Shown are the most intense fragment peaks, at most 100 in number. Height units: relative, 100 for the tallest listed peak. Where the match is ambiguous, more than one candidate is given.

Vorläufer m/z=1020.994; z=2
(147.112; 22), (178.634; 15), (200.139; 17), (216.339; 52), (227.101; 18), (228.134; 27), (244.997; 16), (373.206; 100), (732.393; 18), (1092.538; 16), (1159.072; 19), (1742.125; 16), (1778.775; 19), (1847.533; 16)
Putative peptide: QVIEM[Oxidation]FNASC[Carbamidomethyl]LPYVPEK (0.90)
PTMs: oxidation on M5 and carbamidomethylation on C10 | Molecular formula: C91H141N21O28S2 | Calculated monoisotopic mass: 2039.9696 Da | Explained intensity: 59% | Bonds covered: 5 of 16 | Protein's organism: Homo sapiens | Observed mass: 2039.973 Da | Residues the ladder does not order: Q1-V2, I3-A8, S9-L11, P12-V14, P15-E16
Assigned peaks: 147.112: y1, 200.139: a2, 227.101: internal PE, 228.134: b2, 373.206: y3, 732.393: y6, 1092.538: y9

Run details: Sampled organism(s): Homo sapiens. Experimental condition: material: wound fluid; clinical group: fingertip amputation wound; treatment: silicone finger cap. The digestion used trypsin. Instrument = Q Exactive HF.